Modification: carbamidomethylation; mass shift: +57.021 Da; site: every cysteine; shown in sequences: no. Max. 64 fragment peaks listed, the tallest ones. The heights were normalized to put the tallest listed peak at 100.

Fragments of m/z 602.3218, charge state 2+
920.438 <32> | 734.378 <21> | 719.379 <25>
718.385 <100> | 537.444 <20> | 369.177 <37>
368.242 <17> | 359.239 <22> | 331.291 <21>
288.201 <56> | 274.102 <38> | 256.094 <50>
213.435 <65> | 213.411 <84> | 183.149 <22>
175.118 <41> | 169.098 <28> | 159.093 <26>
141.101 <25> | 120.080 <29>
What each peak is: 175.118 y1, 359.239 y3, 718.385 y6, 274.102 b3, 256.094 b3-H2O, 369.177 b4-H2O, 120.080 immonium F
Matches: {"DGTLVPFDIAR": "90%"}
Modifications: none; Molecular formula: C54H86N14O17; Calculated monoisotopic mass: 1202.6295 Da; Mass error: -0.4 ppm; Bonds covered: 4 of 10; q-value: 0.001; From protein: Vitamin B12-dependent ribonucleoside-diphosphate reductase (nrdZ, P9WH77); Residues: 27-37; Protein's organism: Mycobacterium tuberculosis; Observed mass: 1202.629 Da; Order not shown by the fragments: D1-T3, L4-V5, P6-D8, I9-A10

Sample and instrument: Sample source (organism): Mycobacterium tuberculosis. Sample details: material: cells; medium: Middlebrook 7H9 with OADC; extract: whole-cell lysate, in-gel trypsin digest. Proteins were digested with trypsin. The spectra were recorded on Q Exactive.